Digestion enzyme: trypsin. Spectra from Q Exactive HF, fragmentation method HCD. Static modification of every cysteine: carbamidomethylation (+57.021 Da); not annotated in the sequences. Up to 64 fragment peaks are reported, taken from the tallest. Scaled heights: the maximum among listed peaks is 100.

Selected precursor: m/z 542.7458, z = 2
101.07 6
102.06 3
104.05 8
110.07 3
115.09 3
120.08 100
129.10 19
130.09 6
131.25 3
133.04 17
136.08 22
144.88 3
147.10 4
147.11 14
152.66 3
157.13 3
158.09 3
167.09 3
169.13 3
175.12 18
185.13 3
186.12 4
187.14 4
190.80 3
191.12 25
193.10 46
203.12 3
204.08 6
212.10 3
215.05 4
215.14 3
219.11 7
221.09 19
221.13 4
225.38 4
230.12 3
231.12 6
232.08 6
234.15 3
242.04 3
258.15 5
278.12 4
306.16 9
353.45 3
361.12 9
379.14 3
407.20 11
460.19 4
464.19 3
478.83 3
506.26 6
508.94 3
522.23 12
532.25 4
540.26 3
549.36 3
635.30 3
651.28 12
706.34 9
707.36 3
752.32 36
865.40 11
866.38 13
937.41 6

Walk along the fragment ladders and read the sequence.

The precursor is at m/z 542.7458, its charge is 2+, and its neutral mass is 1083.477 Da.

The y ions, taken from the C-terminus, build up from water plus a proton (19.018):
y1 147.11: +128.09 = K
y3 407.20: +260.09 = a gap that could be E + M
y4 506.26: +99.06 = V
y5 635.30: +129.04 = E
y6 706.34: +71.04 = A
y7 866.38: +160.04 = C(+57.02)
y8 937.41: +71.03 = A
Whole peptide (MH+) minus the last y ion: 147.07 = F

b series, read from the N-terminus, starting from a proton (1.007):
b2 219.11: +218.10 = a gap that could be A + F
b3 379.14: +160.03 = C(+57.02)

Result: FACAEV[260.09 Da]K, incomplete where a mass is shown.

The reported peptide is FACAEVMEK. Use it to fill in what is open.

- ME: calculated 260.083, observed 260.09
Whole peptide: calculated 1083.473 Da, measured 1083.477.

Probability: 99%
What each peak is:
- 102.06: Imm-E
- 104.05: Imm-M
- 120.08: Imm-F
- 129.10: y1-H2O
- 130.09: y1-NH3
- 133.04: Imm-C(cam)
- 147.11: y1
- 191.12: a2
- 219.11: b2
- 258.15: y2-H2O
- 361.12: int CAE
- 379.14: b3
- 407.20: y3
- 460.19: int CAEV
- 506.26: y4
- 635.30: y5
- 706.34: y6
- 866.38: y7
- 937.41: y8